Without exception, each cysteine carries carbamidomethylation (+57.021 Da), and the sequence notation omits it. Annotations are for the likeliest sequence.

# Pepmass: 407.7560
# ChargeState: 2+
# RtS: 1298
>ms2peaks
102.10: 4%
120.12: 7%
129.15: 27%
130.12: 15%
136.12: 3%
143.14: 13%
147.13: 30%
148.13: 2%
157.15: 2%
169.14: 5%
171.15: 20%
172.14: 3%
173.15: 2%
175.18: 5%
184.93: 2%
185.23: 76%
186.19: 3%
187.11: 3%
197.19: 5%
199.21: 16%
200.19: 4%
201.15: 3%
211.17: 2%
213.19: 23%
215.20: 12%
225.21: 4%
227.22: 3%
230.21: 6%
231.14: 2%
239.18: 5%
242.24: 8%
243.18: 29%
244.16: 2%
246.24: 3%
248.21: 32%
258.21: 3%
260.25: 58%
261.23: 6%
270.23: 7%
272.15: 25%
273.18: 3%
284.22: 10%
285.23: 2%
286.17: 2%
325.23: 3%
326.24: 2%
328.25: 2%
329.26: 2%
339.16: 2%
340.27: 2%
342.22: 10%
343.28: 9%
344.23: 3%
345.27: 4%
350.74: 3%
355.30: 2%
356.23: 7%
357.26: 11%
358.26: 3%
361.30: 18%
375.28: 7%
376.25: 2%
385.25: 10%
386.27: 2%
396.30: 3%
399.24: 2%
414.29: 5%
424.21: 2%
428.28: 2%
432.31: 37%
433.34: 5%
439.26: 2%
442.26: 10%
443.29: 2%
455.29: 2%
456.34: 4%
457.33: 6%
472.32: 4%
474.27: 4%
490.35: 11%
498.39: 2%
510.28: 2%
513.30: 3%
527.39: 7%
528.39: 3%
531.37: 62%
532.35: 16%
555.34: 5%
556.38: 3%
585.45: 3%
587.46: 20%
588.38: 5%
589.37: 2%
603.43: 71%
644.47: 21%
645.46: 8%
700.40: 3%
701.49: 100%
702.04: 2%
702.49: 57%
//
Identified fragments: 147.13 (y1), 260.25 (y2), 375.28 (y3), 432.31 (y4), 531.37 (y5), 644.47 (y6), 701.49 (y7), 171.15 (b2), 284.22 (b3), 555.34 (b6), 129.15 (y1-H2O), 242.24 (y2-H2O), 243.18 (y2-NH3), 357.26 (y3-H2O), 414.29 (y4-H2O), 513.30 (y5-H2O), 143.14 (a2), 376.25 (y3 isotope), 433.34 (y4 isotope), 532.35 (y5 isotope), 645.46 (y6 isotope)
Matches:
1. IGIVGDLK, probability 99%
Formula: C37H67N9O11
Mass error: +1.8 ppm
Intensity explained: 43%
Cleavages seen: 7 of 7
Observed mass: 813.497 Da
Order not shown by the fragments: none

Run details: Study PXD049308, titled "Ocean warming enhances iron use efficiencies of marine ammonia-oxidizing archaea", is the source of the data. Sample from Nitrosopumilus maritimus SCM1. Sample conditions: strain: SCM1; material: whole cells; medium: trace metal clean medium with 1 mM ammonia. Proteins were subjected to digestion with trypsin. Measured on Orbitrap Fusion. Fragments were measured at unit resolution, so match them within 0.5 m/z.